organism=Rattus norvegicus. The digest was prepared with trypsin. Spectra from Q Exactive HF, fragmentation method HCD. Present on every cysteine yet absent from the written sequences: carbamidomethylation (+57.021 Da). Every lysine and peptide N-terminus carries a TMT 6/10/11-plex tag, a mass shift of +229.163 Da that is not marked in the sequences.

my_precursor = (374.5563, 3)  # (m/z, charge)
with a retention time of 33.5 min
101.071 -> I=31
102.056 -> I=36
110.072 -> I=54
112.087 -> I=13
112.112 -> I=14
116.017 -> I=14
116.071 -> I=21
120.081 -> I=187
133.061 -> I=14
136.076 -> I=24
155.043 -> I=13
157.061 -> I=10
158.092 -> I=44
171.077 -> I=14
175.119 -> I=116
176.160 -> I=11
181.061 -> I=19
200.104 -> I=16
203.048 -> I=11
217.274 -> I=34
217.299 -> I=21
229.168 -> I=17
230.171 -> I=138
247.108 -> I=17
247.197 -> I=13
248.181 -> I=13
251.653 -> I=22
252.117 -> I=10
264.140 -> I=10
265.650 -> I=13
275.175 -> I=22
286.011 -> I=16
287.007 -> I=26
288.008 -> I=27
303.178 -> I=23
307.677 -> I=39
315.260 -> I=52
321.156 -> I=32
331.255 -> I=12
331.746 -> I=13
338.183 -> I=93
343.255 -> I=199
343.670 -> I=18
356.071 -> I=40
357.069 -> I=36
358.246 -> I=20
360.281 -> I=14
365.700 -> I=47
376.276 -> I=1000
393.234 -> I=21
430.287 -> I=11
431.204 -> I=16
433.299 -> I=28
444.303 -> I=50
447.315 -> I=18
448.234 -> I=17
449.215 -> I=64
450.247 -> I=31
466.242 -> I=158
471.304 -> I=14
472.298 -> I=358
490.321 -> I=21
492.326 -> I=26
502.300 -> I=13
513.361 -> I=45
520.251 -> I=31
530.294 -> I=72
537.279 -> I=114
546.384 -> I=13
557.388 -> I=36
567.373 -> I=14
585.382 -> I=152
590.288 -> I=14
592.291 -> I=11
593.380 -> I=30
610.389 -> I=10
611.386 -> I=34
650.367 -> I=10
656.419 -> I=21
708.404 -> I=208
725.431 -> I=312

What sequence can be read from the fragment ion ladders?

For the precursor at m/z 374.5563 in charge state 3+, the neutral mass is 1120.647 Da.

y series from the C-terminal end, starting value H2O + H+ (19.018):
y1 175.119: +156.101 = R
y2 338.183: +163.064 = Y
y3 466.242: +128.059 = Q
y4 537.279: +71.037 = A
y5 650.367: +113.088 = L/I
Gap from the last y ion to MH+: 471.29 = possibly E + L/I, after taking off the terminal +229.16 (order not shown)

We read the b series from the N-terminus, starting from a proton (1.007):
b1 343.255: +342.248 = L/I with the terminal +229.16
b2 472.298: +129.043 = E
b3 585.382: +113.084 = L/I
b4 656.419: +71.037 = A
MH+ less water exceeds the last b ion by 447.22, corresponding to residues not identified by this step

The matched peptide reads LELAQYR and has a calculated mass of 1120.644 Da. The masses do not tell L from I, so that choice is not read from the ladders.

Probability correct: 0.99
Fragment matches: {"101.07": "Q immonium", "102.06": "E immonium", "112.09": "R-NH3 immonium", "136.08": "Y immonium", "158.09": "y1-NH3", "175.12": "y1", "230.17": "intact tag", "315.26": "a1", "321.16": "y2-NH3", "338.18": "y2", "343.26": "b1", "444.30": "a2", "448.23": "y3-H2O", "449.22": "y3-NH3", "466.24": "y3", "472.30": "b2", "520.25": "y4-NH3", "537.28": "y4", "557.39": "a3", "567.37": "b3-H2O", "585.38": "b3", "650.37": "y5", "656.42": "b4"}